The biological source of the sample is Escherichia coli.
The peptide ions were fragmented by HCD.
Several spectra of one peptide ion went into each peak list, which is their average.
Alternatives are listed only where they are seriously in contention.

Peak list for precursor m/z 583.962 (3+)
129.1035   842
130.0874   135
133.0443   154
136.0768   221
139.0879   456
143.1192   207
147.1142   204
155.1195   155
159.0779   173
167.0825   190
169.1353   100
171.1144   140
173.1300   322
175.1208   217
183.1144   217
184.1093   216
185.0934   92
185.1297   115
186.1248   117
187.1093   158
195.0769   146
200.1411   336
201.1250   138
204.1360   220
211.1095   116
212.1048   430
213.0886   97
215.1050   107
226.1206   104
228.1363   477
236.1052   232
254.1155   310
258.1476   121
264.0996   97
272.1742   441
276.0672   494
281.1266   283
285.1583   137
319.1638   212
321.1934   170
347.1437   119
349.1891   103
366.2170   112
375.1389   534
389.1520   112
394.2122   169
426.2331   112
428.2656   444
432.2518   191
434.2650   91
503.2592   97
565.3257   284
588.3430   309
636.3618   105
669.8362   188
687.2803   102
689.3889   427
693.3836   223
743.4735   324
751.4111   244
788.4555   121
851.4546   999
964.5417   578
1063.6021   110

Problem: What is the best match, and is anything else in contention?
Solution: {"(+57.02)-GPSIC(+57.02)DVLTGGAHGVPR": "very strong"}

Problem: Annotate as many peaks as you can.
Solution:
133.04,imm(C(cam))
175.12,y1
184.11,a2
186.12,y3 2+
212.10,b2
272.17,y2
281.13,b3-H2O
375.14,int(C(+57.02)DV)
389.15,int(IC(+57.02)D)
394.21,b4-H2O
426.23,y9 2+
428.27,y4
565.33,y5
636.36,y6
669.84,y13 2+
687.28,b6
693.38,y7
851.45,y9
964.54,y10
1063.60,y11

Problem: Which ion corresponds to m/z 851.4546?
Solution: Identity of m/z 851.4546: y9 - the last 9 residues (TGGAHGVPR), charge 1+.

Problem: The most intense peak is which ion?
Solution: The peak at m/z 851.4546 belongs to y9, i.e. the last 9 residues (TGGAHGVPR), charge 1+.